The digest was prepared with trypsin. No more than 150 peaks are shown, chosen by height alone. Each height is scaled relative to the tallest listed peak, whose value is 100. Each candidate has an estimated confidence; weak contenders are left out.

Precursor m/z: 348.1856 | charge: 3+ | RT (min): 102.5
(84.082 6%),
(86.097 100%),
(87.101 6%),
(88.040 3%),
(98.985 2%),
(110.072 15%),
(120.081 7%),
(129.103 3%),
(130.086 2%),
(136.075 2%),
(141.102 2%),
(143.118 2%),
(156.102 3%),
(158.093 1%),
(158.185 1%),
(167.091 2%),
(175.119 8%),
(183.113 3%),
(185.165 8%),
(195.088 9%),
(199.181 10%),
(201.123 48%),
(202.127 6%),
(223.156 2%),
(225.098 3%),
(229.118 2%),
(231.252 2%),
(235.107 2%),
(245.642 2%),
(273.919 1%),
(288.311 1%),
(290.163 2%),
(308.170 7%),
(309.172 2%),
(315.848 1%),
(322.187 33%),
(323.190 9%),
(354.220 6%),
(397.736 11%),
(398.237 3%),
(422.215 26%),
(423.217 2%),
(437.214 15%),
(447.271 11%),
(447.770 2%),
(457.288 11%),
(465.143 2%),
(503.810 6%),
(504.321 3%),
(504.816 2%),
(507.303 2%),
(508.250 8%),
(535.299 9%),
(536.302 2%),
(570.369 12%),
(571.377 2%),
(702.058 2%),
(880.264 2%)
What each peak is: 86.097 is Imm-L/I, 87.101 is Imm-L/I 13C, 88.040 is Imm-D, 110.072 is Imm-H, 120.081 is Imm-F, 158.093 is y1-NH3, 167.091 is a2, 175.119 is y1, 195.088 is b2, 290.163 is b3-H2O, 308.170 is b3, 309.172 is b3 13C, 322.187 is y2, 323.190 is y2 13C, 398.237 is GINI internal, 422.215 is b4, 423.217 is b4 13C, 437.214 is y3, 507.303 is a5, 508.250 is y4, 535.299 is b5, 536.302 is b5 13C
Proposed peptide: HGINIADFR
Match confidence: near certain
Calculated mass: 1041.5356 Da
Mass error: -0.6 ppm
Share of listed intensity explained: 59%
Cleavages seen: 7 of 8
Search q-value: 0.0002
Observed mass: 1041.535 Da
Residues whose order the peaks leave open: H1-G2